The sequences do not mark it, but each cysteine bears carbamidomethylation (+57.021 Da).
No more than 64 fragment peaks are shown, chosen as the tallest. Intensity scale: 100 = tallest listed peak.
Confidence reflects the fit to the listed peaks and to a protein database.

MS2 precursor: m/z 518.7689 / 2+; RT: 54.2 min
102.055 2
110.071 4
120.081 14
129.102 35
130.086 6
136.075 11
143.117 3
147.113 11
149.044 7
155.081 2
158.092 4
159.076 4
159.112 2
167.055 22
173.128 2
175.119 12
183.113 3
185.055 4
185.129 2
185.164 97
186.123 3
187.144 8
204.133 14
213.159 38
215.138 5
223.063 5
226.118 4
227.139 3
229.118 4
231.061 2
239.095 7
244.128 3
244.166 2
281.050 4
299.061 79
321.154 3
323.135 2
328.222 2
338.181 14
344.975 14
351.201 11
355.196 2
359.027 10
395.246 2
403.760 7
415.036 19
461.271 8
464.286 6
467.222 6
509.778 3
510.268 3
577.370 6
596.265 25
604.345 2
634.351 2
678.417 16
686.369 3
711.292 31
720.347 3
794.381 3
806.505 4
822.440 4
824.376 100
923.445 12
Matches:
1) LVLDEEYR | 99%
Modified residues: none
Calculated monoisotopic mass: 1035.5237 Da
Precursor error: -0.4 ppm
Share of listed intensity explained: 48%
Cleavages seen: 7 of 7
Precursor neutral mass: 1035.523 Da
Stretches of unproven order: none
Interpreted peaks:
* 175.119 = y1+
* 338.181 = y2+
* 467.222 = y3+
* 596.265 = y4+
* 711.292 = y5+
* 824.376 = y6+
* 923.445 = y7+
* 213.159 = b2+
* 158.092 = y1-NH3+
* 321.154 = y2-NH3+
* 185.164 = a2+
* 229.118 = internal-LD
* 102.055 = imm(E)
* 136.075 = imm(Y)

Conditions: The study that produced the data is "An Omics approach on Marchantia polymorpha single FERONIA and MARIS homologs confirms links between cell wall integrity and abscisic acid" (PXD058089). Sample species: Marchantia polymorpha. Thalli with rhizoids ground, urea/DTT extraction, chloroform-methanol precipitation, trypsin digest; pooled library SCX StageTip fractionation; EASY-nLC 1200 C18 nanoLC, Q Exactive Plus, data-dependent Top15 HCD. Experimental condition: run type: fraction series; material: thallus with rhizoids; pooled conditions: Tak-1, Tak-2, Mpfer-1, Mpmri-1; extract: strong cation exchange fractionation; fraction: SCX fraction 7. Proteins were subjected to digestion with trypsin. MS/MS on Q Exactive Plus, fragmentation by HCD.